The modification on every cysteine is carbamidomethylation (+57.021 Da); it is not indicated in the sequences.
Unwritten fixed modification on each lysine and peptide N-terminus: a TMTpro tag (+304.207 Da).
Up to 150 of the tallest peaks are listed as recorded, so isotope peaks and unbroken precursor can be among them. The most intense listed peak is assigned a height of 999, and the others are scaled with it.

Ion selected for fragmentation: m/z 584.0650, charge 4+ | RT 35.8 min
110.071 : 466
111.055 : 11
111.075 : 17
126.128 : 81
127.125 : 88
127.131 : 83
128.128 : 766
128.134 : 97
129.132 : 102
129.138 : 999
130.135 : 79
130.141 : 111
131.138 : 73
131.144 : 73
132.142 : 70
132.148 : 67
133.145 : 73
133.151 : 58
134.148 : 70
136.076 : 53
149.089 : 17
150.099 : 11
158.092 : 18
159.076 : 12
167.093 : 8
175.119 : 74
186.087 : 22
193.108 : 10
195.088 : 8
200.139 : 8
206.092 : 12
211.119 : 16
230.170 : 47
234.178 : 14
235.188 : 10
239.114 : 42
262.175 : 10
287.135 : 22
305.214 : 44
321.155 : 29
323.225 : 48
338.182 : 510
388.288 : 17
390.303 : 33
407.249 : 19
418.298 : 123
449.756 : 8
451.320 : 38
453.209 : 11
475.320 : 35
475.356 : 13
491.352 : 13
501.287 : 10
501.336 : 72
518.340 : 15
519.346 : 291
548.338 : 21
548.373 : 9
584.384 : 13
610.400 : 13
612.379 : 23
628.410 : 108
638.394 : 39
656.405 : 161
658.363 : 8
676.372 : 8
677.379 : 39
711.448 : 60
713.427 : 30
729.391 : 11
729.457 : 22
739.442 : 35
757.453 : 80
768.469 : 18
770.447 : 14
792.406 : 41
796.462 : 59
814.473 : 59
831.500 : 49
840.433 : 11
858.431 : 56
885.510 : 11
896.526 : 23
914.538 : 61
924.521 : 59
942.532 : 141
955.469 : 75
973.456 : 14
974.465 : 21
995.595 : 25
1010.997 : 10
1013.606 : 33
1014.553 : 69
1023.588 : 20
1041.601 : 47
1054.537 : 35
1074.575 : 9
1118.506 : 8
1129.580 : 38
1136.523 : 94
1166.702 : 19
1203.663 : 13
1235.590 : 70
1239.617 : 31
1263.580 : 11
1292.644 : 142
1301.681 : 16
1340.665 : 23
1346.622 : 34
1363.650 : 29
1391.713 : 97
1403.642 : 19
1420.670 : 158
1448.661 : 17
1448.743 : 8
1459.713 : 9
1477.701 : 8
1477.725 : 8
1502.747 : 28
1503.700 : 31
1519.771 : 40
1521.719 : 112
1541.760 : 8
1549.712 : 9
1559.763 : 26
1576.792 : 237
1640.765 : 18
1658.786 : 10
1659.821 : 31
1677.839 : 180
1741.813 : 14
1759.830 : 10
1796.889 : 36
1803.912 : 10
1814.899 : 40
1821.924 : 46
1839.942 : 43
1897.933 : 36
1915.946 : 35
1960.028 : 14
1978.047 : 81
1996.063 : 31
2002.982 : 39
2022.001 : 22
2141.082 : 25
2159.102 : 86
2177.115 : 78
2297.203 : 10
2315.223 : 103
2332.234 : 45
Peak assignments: 129.14 is reporter; 128.13 is reporter; 338.18 is y2; 110.07 is imm(H); 519.35 is b2; 1576.79 is y10; 1677.84 is y11; 656.41 is b3; 1292.64 is y7; 942.53 is b6; 418.30 is b1; 130.14 is reporter; 628.41 is a3; 129.13 is reporter; 128.13 is reporter; 1391.71 is y8; 127.13 is reporter; 127.13 is reporter; 126.13 is reporter; 1978.05 is b12-H2O; 757.45 is b4; 130.14 is reporter; 175.12 is y1; 133.15 is reporter; 131.14 is reporter; 131.14 is reporter; 501.34 is b2-H2O; 134.15 is reporter; 132.14 is reporter; 1014.55 is y5; 132.15 is reporter; 914.54 is a6; 814.47 is b5; 796.46 is b5-H2O; 924.52 is b6-H2O; 133.15 is reporter; 136.08 is imm(Y); 1041.60 is b7; 305.21 is cleaved tag; 239.11 is int. TH; 792.41 is int. DEKD; 1814.90 is y12; 1519.77 is y9; 638.39 is b3-H2O; 677.38 is int. DEK; 1129.58 is y6; 1897.93 is y13-H2O; 1796.89 is y12-H2O; 1915.95 is y13; 739.44 is b4-H2O; 390.30 is a1; 1013.61 is a7; 1996.06 is b12; 1659.82 is y11-H2O; 321.16 is y2-NH3; 1502.75 is y9-NH3; 1559.76 is y10-NH3; 186.09 is int. GQ; 729.46 is a4; 287.14 is int. TGQ; 548.34 is int. KD; 1023.59 is b7-H2O; 158.09 is y1-NH3; 111.08 is imm(H) 13C; 1301.68 is b9-H2O; 211.12 is int. TH-CO; 491.35 is a2; 159.08 is int. TG; 885.51 is y4; 453.21 is y3; 1448.74 is b10
Plausible peptides:
1. ITHTGQVYDEKDYR, 0.99
Molecular formula: C91[13C]14H163N23[15N]4O32
Explained intensity: 76%
From protein: NADH dehydrogenase [ubiquinone] iron-sulfur protein 6, mitochondrial (Ndufs6, D3ZCZ9)
Residues: 31-44
Precursor neutral mass: 2332.231 Da
Order not fixed by the main ion series: none

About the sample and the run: The biological source of the sample is Rattus norvegicus. Sample conditions: material: hippocampus; time: young adult (8 weeks old at start); tmt mix: ethanol gavage and water gavage rats; fraction: 24. Digestion enzyme: trypsin. The measurements were made on Q Exactive HF.